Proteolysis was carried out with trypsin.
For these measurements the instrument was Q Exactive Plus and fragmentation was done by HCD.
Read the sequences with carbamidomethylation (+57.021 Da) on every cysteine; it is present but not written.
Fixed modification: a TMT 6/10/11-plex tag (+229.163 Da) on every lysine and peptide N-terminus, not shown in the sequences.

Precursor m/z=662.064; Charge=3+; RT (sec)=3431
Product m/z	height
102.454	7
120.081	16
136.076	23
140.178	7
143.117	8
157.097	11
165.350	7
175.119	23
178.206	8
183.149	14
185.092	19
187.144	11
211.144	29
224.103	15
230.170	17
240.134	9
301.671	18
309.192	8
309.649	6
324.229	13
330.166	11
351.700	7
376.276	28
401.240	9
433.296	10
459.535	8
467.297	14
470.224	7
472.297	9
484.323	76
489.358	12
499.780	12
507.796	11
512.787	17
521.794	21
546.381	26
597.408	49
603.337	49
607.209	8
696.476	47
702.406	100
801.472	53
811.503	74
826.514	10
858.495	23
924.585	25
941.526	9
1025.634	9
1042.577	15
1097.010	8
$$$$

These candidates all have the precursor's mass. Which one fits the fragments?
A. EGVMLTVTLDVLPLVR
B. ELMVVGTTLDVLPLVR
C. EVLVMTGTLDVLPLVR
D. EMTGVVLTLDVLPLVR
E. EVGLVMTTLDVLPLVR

Choice B, ELMVVGTTLDVLPLVR. Totals of matched b and y ions: 7 for A, 12 for B, 8 for C, 7 for D and 8 for E.

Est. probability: 99%
Peak labels:
int. VG 157.10
y1 175.12
int. LP-CO 183.15
int. LP 211.14
tag ion 230.17
int. LPL 324.23
int. TLD 330.17
y4-NH3 467.30
b2 472.30
y4 484.32
y5 597.41
b3 603.34
y6 696.48
b4 702.41
b5 801.47
y7 811.50
b6 858.50
y8 924.59
b7-H2O 941.53
y9 1025.63
b8-H2O 1042.58